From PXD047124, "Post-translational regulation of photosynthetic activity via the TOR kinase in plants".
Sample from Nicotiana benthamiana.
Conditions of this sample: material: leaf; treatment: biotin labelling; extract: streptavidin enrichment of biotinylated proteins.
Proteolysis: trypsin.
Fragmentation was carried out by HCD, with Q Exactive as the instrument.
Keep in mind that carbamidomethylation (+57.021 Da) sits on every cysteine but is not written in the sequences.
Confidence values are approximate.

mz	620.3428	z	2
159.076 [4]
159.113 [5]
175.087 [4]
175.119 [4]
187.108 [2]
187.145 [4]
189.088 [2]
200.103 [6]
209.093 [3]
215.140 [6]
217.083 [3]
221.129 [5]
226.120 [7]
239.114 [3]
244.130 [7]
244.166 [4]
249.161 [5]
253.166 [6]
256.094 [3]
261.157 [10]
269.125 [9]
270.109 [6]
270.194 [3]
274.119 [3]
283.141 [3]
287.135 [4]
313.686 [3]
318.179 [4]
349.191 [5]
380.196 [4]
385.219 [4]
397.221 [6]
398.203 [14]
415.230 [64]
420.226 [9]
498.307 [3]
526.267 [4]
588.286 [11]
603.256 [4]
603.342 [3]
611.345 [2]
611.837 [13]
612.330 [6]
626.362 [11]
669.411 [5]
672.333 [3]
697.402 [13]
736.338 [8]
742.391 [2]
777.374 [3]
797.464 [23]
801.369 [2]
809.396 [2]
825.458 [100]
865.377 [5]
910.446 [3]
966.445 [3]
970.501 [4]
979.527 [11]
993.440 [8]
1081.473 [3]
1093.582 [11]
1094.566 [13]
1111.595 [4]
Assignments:
261.157: y2 +NK
318.179: y3 +G
415.230: y4 +P
742.391: y7 +QAQ
970.501: y9 +DL
270.194: b2 +LR
385.219: b3 +D
498.307: b4 +L
626.362: b5 +Q
313.686: b5^2
697.402: b6 +A
825.458: b7 +Q
979.527: b9 +PG
1093.582: b10 +N
244.130: y2-17
397.221: y4-18
398.203: y4-17
526.267: y5-17
253.166: b2-17
669.411: a6
797.464: a7
611.345: prec-18^2
611.837: prec-17^2
200.103: int QA
226.120: int QP
269.125: int PGN
283.141: int QPG
Rank 1: LRDLQAQPGNK [very high, 99%]
Share of listed intensity explained: 67%
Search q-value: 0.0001
Neutral mass: 1238.671 Da
Order not shown by the fragments: L1-R2